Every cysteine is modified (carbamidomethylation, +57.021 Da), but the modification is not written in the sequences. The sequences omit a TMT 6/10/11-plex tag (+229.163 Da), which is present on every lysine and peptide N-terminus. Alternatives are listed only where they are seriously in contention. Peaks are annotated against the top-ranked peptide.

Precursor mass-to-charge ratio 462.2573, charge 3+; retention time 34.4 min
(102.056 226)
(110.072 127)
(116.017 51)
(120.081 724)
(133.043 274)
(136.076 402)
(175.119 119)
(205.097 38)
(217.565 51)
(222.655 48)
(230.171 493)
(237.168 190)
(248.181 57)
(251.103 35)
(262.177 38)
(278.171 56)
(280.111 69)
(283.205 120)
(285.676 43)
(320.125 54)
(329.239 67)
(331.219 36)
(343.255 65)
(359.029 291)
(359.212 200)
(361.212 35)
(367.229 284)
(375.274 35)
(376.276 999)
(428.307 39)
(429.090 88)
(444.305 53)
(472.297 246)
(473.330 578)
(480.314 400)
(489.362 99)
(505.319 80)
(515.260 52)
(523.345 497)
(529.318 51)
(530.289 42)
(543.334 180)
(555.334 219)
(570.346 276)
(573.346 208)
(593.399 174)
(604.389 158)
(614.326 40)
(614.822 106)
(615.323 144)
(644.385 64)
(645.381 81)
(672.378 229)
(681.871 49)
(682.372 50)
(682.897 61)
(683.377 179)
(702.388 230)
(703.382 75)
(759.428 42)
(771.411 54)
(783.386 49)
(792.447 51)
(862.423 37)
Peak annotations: y1 +K at 376.28, y2 +F at 523.35, y2^2 at 262.18, y3 +C at 683.38, b1 +E at 359.21, b2 +I at 472.30, b3 +T at 573.35, b4 +E at 702.39, b5 +C at 862.42, b3-H2O at 555.33, a1 at 331.22, a2 at 444.31, E immonium at 102.06, F immonium at 120.08, C(cam) immonium at 133.04, tag ion at 230.17
Possible sequences: {"EITECFK": "99%"}
Mods: only the fixed ones
Chemical formula: C56[13C]8H103N11[15N]2O18S
Monoisotopic mass: 1383.7474 Da
Mass error: +1.9 ppm
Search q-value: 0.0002
Observed mass: 1383.750 Da

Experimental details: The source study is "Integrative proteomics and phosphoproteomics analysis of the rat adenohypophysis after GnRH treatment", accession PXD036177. Biological source: Rattus norvegicus. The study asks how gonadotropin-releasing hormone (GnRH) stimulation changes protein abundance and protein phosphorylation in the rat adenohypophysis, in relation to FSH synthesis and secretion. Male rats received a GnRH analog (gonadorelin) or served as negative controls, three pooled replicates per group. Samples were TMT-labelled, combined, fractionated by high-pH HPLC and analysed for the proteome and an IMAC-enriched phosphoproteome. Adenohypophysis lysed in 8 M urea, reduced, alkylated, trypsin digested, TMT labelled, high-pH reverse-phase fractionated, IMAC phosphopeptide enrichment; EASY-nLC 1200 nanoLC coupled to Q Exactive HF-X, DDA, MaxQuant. Recorded for this sample: material: adenohypophysis; multiplexed conditions: negative control and GnRH (gonadorelin) treated. The protease here was trypsin. Fragmentation | HCD.